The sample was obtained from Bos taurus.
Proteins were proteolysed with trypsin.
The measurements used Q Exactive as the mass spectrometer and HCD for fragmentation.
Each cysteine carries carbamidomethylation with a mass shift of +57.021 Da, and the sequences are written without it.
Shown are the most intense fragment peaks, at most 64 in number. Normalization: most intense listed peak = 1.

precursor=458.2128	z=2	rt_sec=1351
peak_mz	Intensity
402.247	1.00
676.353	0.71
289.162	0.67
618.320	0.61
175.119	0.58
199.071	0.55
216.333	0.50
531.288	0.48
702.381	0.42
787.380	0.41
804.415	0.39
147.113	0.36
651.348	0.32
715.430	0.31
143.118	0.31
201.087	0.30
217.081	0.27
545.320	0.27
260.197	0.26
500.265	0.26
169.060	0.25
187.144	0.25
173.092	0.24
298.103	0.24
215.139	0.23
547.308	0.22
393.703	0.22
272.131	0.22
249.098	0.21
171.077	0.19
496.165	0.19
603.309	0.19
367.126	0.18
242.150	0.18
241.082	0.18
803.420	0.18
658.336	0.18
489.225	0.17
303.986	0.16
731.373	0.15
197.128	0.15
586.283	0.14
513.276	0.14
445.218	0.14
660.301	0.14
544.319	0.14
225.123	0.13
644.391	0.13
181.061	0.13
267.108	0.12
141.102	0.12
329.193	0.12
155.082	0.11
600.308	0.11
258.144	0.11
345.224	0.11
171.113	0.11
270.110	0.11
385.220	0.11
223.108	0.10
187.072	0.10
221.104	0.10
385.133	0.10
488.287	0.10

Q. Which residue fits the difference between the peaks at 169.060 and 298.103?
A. It works out to 129.043, which fits glutamate (E) (residue mass 129.043).

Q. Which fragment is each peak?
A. 175.12 -> y1 +R, 289.16 -> y2 +N, 402.25 -> y3 +I, 531.29 -> y4 +E, 618.32 -> y5 +S, 169.06 -> b2 +(pyro)-QG, 298.10 -> b3 +E, 385.13 -> b4 +S, 385.22 -> y3-NH3, 513.28 -> y4-H2O, 600.31 -> y5-H2O, 367.13 -> b4-H2O, 496.17 -> b5-H2O, 270.11 -> a3

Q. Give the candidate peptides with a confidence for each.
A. {"(pyro)-QGESEINR": "almost certain, 99%"}